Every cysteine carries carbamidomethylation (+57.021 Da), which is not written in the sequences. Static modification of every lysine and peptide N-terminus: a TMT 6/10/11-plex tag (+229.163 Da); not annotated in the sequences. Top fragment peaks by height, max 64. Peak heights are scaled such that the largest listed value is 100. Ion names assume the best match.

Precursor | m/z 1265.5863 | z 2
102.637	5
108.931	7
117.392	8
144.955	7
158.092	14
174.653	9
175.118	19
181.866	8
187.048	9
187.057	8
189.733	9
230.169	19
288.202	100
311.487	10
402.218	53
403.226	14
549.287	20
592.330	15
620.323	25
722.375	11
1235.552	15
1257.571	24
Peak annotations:
158.092,y1-NH3
175.118,y1
230.169,whole tag
288.202,y2
402.218,b2
403.226,y3
549.287,b3
592.330,a4
620.323,b4
1235.552,b10
Candidates, best first:
- GDFATGNNNDNTFSQVSEDLR, probability 90%
Precursor error: +0.4 ppm | Backbone bonds with an ion: 7 of 20 | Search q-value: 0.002 | From protein: Fibrinogen alpha chain (FGA, A0ABI7Z0H7) | Location: 115-135 | Organism: Felis catus | Observed mass: 2529.158 Da | Stretches of unproven order: G1-D2, T5-D10, N11-E18

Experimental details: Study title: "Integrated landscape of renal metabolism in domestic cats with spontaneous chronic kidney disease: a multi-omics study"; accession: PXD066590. Species sampled: Felis catus. Experimental condition: material: kidney cortex. The protein sample was treated with trypsin for digestion. Instrument for these spectra: Orbitrap Fusion Lumos.